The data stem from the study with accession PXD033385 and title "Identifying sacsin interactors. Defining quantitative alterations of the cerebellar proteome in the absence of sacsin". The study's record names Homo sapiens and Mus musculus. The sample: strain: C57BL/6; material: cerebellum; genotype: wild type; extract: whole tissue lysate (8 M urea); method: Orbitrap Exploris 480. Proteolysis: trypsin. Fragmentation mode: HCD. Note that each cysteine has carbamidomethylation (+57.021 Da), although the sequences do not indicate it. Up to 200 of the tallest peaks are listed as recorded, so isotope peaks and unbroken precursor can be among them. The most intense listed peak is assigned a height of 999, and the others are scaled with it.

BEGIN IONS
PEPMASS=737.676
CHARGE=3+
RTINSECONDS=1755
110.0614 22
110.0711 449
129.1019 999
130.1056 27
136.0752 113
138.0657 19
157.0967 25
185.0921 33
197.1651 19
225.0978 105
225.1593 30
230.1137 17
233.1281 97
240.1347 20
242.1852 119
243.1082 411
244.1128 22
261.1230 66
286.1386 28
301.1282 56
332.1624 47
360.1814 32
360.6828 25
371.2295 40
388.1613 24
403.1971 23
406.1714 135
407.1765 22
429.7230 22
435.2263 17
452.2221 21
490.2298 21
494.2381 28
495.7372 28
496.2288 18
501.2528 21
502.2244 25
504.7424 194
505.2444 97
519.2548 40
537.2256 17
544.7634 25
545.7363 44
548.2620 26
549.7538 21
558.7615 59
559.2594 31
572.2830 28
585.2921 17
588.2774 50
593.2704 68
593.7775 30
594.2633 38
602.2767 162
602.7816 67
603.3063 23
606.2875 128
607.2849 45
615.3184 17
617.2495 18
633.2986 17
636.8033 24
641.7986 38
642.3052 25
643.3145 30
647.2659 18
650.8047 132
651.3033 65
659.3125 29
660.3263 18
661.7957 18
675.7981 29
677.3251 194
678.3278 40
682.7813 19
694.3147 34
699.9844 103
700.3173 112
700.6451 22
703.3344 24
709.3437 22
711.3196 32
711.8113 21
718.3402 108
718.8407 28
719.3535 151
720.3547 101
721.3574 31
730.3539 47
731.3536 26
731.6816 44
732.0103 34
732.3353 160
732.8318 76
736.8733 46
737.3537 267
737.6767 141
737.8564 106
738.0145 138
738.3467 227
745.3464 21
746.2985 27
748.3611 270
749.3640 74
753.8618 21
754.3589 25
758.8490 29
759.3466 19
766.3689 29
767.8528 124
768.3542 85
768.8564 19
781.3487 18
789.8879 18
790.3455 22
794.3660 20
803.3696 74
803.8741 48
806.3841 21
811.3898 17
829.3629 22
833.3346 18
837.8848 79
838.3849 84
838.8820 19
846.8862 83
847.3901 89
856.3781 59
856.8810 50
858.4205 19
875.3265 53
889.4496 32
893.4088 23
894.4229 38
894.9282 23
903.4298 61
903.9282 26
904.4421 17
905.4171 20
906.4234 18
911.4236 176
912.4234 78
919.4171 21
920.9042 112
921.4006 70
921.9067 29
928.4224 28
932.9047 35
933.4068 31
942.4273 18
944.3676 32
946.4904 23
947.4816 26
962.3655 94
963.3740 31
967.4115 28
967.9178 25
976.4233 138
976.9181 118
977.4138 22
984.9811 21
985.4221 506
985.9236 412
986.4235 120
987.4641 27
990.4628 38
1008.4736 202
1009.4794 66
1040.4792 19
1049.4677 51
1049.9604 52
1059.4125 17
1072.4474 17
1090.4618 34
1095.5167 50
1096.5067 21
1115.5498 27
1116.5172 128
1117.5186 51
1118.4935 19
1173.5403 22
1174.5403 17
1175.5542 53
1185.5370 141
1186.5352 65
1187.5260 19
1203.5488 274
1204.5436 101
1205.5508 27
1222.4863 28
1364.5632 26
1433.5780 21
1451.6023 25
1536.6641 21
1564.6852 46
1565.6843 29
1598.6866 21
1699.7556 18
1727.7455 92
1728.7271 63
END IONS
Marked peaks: 110.0711 imm H; 136.0752 imm Y; 157.0967 internal SP-CO; 185.0921 internal SP; 225.0978 y2-H2O; 225.1593 b2-NH3; 230.1137 internal AAS; 233.1281 internal PY-CO; 242.1852 b2; 243.1082 y2; 244.1128 y2 13C; 261.1230 internal PY; 301.1282 internal YH; 332.1624 internal PYA; 371.2295 b3; 388.1613 y3-H2O; 403.1971 internal PYAA; 406.1714 y3; 407.1765 y3 13C; 429.7230 b7^2; 435.2263 internal ASLY; 490.2298 internal PYAAS; 494.2381 b8^2; 495.7372 y9-H2O^2; 502.2244 internal EESR; 504.7424 y9^2; 505.2444 y9^2 13C; 519.2548 y4; 548.2620 y10^2; 549.7538 b9-H2O^2; 558.7615 b9^2; 559.2594 b9^2 13C; 588.2774 y5-H2O; 593.2704 b10-H2O^2; 593.7775 b10-H2O^2 13C; 602.2767 b10^2; 602.7816 b10^2 13C; 606.2875 y5; 641.7986 b11-H2O^2; 642.3052 b11-H2O^2 13C; 650.8047 b11^2; 651.3033 b11^2 13C; 659.3125 y6-H2O; 677.3251 y6; 678.3278 y6 13C; 699.9844 y18^3; 700.3173 y18^3 13C; 700.6451 y18^3 13C2; 730.3539 y7-H2O; 731.3536 y7-H2O 13C; 731.6816 p-H2O^3; 732.0103 p-H2O^3 13C; 732.3353 b12^2; 732.8318 b12^2 13C; 737.6767 p^3; 738.0145 p^3 13C; 738.3467 p^3 13C2; 748.3611 y7; 749.3640 y7 13C; 758.8490 b13-H2O^2; 759.3466 b13-H2O^2 13C; 767.8528 b13^2; 768.3542 b13^2 13C; 768.8564 b13^2 13C2; 794.3660 b14-H2O^2; 803.3696 b14^2; 803.8741 b14^2 13C; 837.8848 b15-H2O^2; 838.3849 b15-H2O^2 13C; 838.8820 b15-H2O^2 13C2; 846.8862 b15^2; 847.3901 b15^2 13C; 856.3781 y15^2; 856.8810 y15^2 13C; 858.4205 b7; 893.4088 y8-H2O; 894.4229 b16-H2O^2; 894.9282 b16-H2O^2 13C; 903.4298 b16^2; 903.9282 b16^2 13C; 911.4236 y8; 912.4234 y8 13C; 920.9042 y16^2; 921.4006 y16^2 13C; 921.9067 y16^2 13C2; 976.4233 y17-H2O^2; 976.9181 y17-H2O^2 13C; 977.4138 y17-H2O^2 13C2; 985.4221 y17^2; 985.9236 y17^2 13C; 986.4235 y17^2 13C2; 987.4641 b8; 990.4628 y9-H2O; 1008.4736 y9; 1009.4794 y9 13C; 1049.4677 y18^2; 1049.9604 y18^2 13C; 1095.5167 y10; 1116.5172 b9; 1117.5186 b9 13C; 1175.5542 a10; 1185.5370 b10-H2O; 1186.5352 b10-H2O 13C; 1203.5488 b10; 1204.5436 b10 13C; 1205.5508 b10 13C2
Match: LKEESRDEESPYAASLYHS
Certainty: 0.99
Other candidates: -
Modifications: none | Monoisotopic mass: 2210.0128 Da | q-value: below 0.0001 | Source protein: LysM and putative peptidoglycan-binding domain-containing protein 2 (Lysmd2, Q9D7V2) | Species: Mus musculus | Order taken from the database: S5-D7, H18-S19